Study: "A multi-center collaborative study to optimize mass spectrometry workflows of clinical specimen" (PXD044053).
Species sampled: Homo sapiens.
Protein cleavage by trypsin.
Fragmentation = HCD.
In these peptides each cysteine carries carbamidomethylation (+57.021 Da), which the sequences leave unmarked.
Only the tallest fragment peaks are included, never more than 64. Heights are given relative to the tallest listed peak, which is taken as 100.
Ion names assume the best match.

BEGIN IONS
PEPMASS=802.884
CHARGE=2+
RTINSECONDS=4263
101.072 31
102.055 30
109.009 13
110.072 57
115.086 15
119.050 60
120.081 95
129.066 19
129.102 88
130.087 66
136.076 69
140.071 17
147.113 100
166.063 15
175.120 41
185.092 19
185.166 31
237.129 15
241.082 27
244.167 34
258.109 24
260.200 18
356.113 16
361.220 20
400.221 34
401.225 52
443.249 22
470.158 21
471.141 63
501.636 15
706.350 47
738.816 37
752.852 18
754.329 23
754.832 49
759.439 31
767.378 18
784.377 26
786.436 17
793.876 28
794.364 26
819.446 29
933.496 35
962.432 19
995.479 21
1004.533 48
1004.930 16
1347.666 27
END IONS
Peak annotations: y1 at 147.113; y5 at 706.350; y6 at 819.446; y7 at 933.496; y8 at 1004.533; y11 at 1347.666; b2 at 258.109; y1-18 at 129.102; y1-17 at 130.087; b2-17 at 241.082; b3-17 at 356.113; b4-18 at 470.158; b4-17 at 471.141; a1 at 101.072; precursor-18^2 at 793.876; precursor-17^2 at 794.364; immonium E at 102.055
Call: QEDDLANINQW(diox)VK, 0.85 / anything else, 0.15
Monoisotopic mass: 1603.7478 Da; Intensity explained: 43%; Backbone bonds with an ion: 6 of 12; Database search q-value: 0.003; Stretches of unproven order: Q1-E2, D3-L5, N9-V12